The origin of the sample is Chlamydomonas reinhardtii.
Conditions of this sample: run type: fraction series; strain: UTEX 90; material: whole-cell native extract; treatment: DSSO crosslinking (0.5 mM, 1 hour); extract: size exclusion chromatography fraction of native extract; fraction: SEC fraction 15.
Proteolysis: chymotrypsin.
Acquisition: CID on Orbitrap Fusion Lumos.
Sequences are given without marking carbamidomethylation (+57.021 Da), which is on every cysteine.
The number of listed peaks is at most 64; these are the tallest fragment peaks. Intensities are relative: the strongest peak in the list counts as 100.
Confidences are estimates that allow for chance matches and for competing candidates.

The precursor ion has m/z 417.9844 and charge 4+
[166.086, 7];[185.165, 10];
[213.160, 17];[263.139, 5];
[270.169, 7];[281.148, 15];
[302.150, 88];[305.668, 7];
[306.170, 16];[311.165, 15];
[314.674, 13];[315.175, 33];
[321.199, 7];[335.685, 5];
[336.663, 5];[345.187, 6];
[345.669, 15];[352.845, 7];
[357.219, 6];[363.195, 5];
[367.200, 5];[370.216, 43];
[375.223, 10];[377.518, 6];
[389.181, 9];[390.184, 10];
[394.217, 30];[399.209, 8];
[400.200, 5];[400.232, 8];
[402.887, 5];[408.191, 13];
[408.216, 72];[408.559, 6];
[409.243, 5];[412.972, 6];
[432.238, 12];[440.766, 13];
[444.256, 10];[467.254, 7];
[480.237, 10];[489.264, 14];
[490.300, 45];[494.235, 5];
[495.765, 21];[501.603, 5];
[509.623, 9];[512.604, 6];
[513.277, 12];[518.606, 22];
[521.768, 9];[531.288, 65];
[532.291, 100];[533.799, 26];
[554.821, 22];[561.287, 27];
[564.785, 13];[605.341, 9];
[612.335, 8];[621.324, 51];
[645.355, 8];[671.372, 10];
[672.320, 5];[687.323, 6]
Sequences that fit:
- KKTGPPAVTVEDADKL [90%]
PTMs: none
Monoisotopic mass: 1667.9094 Da
Precursor error: -0.5 ppm
Matched intensity: 23%
Bond coverage: 6 of 15
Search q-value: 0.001
From protein: Protein disulfide-isomerase (PDI, O48949)
Location: 154-169
Taxon: Chlamydomonas reinhardtii
Neutral mass: 1667.908 Da
Termini: one end was not made by the enzyme
Residues whose order the peaks leave open: K1-T9, D14-K15
What each peak is:
[166.086, 7] = ?;[185.165, 10] = ?;
[213.160, 17] = ?;[263.139, 5] = ?;
[270.169, 7] = ?;[281.148, 15] = y(5)++;
[302.150, 88] = ?;[305.668, 7] = ?;
[306.170, 16] = ?;[311.165, 15] = ?;
[314.674, 13] = ?;[315.175, 33] = ?;
[321.199, 7] = ?;[335.685, 5] = ?;
[336.663, 5] = y(6)-H2O++;[345.187, 6] = ?;
[345.669, 15] = y(6)++;[352.845, 7] = ?;
[357.219, 6] = ?;[363.195, 5] = ?;
[367.200, 5] = ?;[370.216, 43] = b(11)+++;
[375.223, 10] = y(3);[377.518, 6] = ?;
[389.181, 9] = ?;[390.184, 10] = ?;
[394.217, 30] = ?;[399.209, 8] = ?;
[400.200, 5] = ?;[400.232, 8] = ?;
[402.887, 5] = ?;[408.191, 13] = ?;
[408.216, 72] = ?;[408.559, 6] = b(12)+++;
[409.243, 5] = ?;[412.972, 6] = ?;
[432.238, 12] = b(13)+++;[440.766, 13] = b(9)++;
[444.256, 10] = ?;[467.254, 7] = ?;
[480.237, 10] = ?;[489.264, 14] = ?;
[490.300, 45] = b(10)++;[494.235, 5] = ?;
[495.765, 21] = ?;[501.603, 5] = ?;
[509.623, 9] = ?;[512.604, 6] = ?;
[513.277, 12] = b(15)+++;[518.606, 22] = ?;
[521.768, 9] = y(10)-H2O++;[531.288, 65] = ?;
[532.291, 100] = ?;[533.799, 26] = ?;
[554.821, 22] = b(11)++;[561.287, 27] = y(5);
[564.785, 13] = ?;[605.341, 9] = ?;
[612.335, 8] = b(12)++;[621.324, 51] = ?;
[645.355, 8] = ?;[671.372, 10] = ?;
[672.320, 5] = y(6)-H2O;[687.323, 6] = ?